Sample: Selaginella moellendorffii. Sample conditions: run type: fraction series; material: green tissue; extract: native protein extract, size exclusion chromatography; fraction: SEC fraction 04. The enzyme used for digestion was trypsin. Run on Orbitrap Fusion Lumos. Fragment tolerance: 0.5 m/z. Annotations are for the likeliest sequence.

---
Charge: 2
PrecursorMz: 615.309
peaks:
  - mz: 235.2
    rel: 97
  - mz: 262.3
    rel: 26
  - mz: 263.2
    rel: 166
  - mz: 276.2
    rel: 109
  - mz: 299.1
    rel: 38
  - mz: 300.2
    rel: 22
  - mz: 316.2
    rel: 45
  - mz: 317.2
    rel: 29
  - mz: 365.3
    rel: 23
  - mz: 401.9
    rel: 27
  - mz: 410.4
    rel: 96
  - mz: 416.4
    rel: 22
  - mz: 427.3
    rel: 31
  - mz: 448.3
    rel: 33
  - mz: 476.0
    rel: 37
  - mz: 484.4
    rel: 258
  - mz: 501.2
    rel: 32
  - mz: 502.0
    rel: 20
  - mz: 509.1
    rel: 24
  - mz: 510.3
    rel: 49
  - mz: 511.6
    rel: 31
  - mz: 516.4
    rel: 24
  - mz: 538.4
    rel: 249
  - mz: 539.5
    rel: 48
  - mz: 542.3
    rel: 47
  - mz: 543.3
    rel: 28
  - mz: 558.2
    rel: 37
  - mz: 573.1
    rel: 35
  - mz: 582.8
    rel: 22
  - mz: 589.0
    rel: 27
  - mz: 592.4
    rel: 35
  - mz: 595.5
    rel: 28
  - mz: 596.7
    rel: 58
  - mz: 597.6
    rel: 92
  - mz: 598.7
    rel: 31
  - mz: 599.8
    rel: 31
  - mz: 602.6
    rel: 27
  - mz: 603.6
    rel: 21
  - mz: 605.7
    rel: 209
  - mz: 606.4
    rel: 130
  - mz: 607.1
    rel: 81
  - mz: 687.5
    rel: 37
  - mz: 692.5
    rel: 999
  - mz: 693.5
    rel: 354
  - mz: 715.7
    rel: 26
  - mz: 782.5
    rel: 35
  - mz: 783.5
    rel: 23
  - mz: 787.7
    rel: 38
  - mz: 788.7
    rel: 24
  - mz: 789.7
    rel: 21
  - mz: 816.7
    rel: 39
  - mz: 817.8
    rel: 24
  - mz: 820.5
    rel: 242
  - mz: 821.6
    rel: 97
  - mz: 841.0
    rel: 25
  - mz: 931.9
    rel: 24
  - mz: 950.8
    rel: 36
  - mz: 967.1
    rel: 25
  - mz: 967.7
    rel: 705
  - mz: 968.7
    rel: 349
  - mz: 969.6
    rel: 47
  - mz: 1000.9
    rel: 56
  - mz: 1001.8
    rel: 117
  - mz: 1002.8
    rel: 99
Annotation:
y5	692.5
y7	967.7
y5 M+1	693.5
y7^2	484.4
b4	538.4
y6	820.5
b2	263.2
prec-H2O^2	606.4
y6 M+1	821.6
a2	235.2
b3	410.4
b4 M+1	539.5
b6	782.5
y3	448.3
y4	595.5
y2	262.3
b6 M+1	783.5
Proposed peptides:
  YVFQPFWSR: 99%
Molecular formula: C62H80N14O13
Monoisotopic mass: 1228.6029 Da
Cleavages seen: 6 of 8
Residues whose order the peaks leave open: Y1-V2, S8-R9